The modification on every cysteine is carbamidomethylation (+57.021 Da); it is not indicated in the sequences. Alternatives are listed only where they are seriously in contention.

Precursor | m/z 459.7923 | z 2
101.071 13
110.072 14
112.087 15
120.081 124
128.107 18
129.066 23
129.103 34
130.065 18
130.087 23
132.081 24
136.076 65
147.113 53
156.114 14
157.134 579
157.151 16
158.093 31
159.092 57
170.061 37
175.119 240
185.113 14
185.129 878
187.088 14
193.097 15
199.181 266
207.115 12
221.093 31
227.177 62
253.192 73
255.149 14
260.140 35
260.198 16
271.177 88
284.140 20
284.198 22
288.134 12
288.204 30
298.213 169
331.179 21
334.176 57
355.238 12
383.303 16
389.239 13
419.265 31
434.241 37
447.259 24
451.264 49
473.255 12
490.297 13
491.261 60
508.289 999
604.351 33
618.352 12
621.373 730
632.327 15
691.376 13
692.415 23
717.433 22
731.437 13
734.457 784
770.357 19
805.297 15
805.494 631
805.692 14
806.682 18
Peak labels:
mz,ion
175.12,y1 +R
288.20,y2 +L
451.26,y3 +Y
508.29,y4 +G
621.37,y5 +I
734.46,y6 +L
805.49,y7 +A
185.13,b2 +IA
298.21,b3 +L
158.09,y1-NH3
271.18,y2-NH3
434.24,y3-NH3
491.26,y4-NH3
604.35,y5-NH3
717.43,y6-NH3
157.13,a2
193.10,int GY-CO
199.18,int LI-CO
221.09,int GY
227.18,int LI
284.20,int LIG
334.18,int IGY
447.26,int LIGY
112.09,imm(R-NH3)
136.08,imm(Y)
Best candidate: IALIGYLR
Conf.: 99%
PTMs: none; Calculated monoisotopic mass: 917.5698 Da; Precursor error: +0.2 ppm; Intensity explained: 86%; Bonds covered: 7 of 7; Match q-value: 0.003; Source protein: riboflavin kinase (A0A8R1WGX3); Taxon: Bombyx mori; Stretches of unproven order: none

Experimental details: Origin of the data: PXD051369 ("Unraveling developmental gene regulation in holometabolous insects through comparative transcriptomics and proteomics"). Sample species: Bombyx mori. Peptides were generated by digestion with trypsin. Peptides were fragmented with HCD and the spectra were recorded on Orbitrap Exploris 480.